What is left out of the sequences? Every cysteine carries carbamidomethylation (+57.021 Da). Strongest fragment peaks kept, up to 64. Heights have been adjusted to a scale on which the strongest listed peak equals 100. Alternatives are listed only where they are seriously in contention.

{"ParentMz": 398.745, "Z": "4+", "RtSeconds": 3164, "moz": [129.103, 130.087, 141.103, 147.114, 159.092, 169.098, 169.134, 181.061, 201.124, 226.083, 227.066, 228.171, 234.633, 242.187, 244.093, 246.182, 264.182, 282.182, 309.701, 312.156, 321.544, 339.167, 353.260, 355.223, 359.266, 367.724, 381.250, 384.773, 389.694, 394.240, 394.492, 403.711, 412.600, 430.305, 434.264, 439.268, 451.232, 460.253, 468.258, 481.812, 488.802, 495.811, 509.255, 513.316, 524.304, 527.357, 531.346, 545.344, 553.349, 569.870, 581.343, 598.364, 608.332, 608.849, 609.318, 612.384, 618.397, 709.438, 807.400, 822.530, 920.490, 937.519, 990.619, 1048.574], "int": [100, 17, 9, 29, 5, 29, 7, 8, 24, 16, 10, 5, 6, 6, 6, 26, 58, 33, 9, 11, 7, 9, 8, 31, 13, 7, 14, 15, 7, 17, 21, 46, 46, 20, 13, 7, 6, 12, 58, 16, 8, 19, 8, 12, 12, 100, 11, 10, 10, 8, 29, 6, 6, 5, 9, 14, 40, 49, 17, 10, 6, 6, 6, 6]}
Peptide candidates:
* QDIPVRDLKPAIVK: very high
Modified residues: none; Formula: C72H126N20O20; Matched intensity: 76%; Cleavages seen: 10 of 13; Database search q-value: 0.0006; Cleavage: one end was not made by the enzyme; Order taken from the database: Q1-D2, V5-D7
Peak assignments:
* 129.103 = y(1)-H2O
* 130.087 = y(1)-NH3
* 141.103 = int PA-CO
* 147.114 = y(1)
* 169.098 = int PA
* 226.083 = b(2)-H2O
* 227.066 = b(2)-NH3
* 228.171 = y(2)-H2O
* 242.187 = int LK
* 244.093 = b(2)
* 246.182 = y(2)
* 264.182 = y(5)++
* 282.182 = int PAI
* 309.701 = y(11)++++
* 339.167 = b(3)-H2O
* 359.266 = y(3)
* 381.250 = int PAIV
* 384.773 = y(7)++
* 394.240 = precursor-H2O++++
* 394.492 = precursor-NH3++++
* 403.711 = b(7)-H2O++
* 412.600 = y(11)+++
* 430.305 = y(4)
* 460.253 = b(8)-H2O++
* 468.258 = int PVRD
* 513.316 = int RDLK
* 524.304 = b(9)-H2O++
* 527.357 = y(5)
* 569.870 = y(10)++
* 581.343 = int PVRDL
* 618.397 = y(11)++
* 709.438 = int PVRDLK
* 807.400 = b(7)-NH3
* 920.490 = b(8)-NH3
* 937.519 = b(8)
* 1048.574 = b(9)-NH3

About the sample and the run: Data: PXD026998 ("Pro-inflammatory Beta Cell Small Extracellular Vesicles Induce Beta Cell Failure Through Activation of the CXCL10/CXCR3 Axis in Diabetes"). This sample is of Mus musculus origin. Conditions of this sample: strain: MIN6; material: small extracellular vesicles from beta cells; treatment: pro-inflammatory cytokines. Proteins were subjected to digestion with trypsin. Fragmentation by HCD; spectra measured on Orbitrap Fusion Lumos.